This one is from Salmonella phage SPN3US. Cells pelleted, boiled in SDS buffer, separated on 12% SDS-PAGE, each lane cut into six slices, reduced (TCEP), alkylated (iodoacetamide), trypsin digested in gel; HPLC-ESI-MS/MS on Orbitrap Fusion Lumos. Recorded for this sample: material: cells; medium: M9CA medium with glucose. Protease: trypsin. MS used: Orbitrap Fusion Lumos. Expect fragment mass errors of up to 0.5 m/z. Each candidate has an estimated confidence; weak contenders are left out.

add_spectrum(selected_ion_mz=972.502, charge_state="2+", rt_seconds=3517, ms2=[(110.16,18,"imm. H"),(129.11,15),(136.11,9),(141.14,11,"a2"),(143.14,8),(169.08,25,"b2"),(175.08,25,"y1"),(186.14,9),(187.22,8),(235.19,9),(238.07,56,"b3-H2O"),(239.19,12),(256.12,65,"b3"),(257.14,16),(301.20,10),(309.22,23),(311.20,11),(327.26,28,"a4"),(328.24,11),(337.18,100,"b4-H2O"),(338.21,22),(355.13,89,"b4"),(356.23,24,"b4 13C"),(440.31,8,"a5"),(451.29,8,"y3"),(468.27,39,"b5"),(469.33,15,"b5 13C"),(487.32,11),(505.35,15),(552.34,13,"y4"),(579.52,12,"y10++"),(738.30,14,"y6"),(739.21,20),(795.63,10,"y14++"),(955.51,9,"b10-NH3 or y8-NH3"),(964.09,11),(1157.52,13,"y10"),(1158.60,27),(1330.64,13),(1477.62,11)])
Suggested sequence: [+26.0157]-AASVIFGDGKPHSVTFER
Probability: 0.90
Matched intensity: 68%; Bonds covered: 9 of 17; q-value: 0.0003; Protein: Uncharacterized protein (SPN3US_0201, G5DEU4); Location: 170-187; Organism: Salmonella phage; Order taken from the database: A1-A2, F6-D8, G9-H12, S13-V14, F16-E17